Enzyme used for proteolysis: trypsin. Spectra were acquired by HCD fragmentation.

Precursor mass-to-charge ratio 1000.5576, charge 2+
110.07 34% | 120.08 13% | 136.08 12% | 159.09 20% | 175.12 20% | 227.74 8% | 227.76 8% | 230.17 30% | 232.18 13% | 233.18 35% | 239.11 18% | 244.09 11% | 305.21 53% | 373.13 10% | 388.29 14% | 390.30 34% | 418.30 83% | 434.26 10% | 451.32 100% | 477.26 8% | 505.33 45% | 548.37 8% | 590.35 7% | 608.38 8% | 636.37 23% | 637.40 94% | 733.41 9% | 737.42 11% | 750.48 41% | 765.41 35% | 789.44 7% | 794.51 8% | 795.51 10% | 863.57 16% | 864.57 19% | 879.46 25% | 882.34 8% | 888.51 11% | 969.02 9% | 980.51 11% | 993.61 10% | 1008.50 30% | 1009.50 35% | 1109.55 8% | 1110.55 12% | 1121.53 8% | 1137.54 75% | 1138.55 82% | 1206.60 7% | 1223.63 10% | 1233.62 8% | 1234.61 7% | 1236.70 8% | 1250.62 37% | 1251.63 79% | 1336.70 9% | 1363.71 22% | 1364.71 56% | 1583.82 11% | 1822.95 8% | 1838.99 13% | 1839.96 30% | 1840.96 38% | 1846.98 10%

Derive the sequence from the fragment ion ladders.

Precursor neutral mass is 1999.101 Da (m/z 1000.5576, charge state 2+).

For the y series, read from the C-terminus and start from water plus a proton (19.018):
y1 451.32: +432.30 = K(+304.21)
y2 637.40: +186.08 = W
y3 750.48: +113.08 = L/I
y4 863.57: +113.09 = L/I
Subtract the last y ion from the whole peptide (MH+): 1136.54 = a gap, left open

For the b series, read from the N-terminus and start from a proton (1.007):
b1 418.30: +417.29 = L/I with the terminal +304.21
b2 505.33: +87.03 = S
b3 636.37: +131.04 = M
b4 765.41: +129.04 = E
b5 879.46: +114.05 = N
b6 1008.50: +129.04 = E
b7 1137.54: +129.04 = E
b8 1250.62: +113.08 = L/I
b9 1363.71: +113.09 = L/I
Between the last b ion and the whole peptide (MH+ - H2O): 618.39 = maybe K(+304.21) + W; order not shown

Matched to (+304.21)-LSMENEELLWK(+304.21), 1999.095 Da calc. Telling L from I takes more than these masses.

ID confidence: 0.99
Annotation:
451.32: y1
637.40: y2
750.48: y3
863.57: y4
418.30: b1
505.33: b2
636.37: b3
765.41: b4
879.46: b5
1008.50: b6
1137.54: b7
1250.62: b8
1363.71: b9
390.30: a1
608.38: a3
737.42: a4
980.51: a6
1109.55: a7
244.09: internal EN
373.13: internal ENE
159.09: imm W
305.21: intact tag
1009.50: b6 13C
1138.55: b7 13C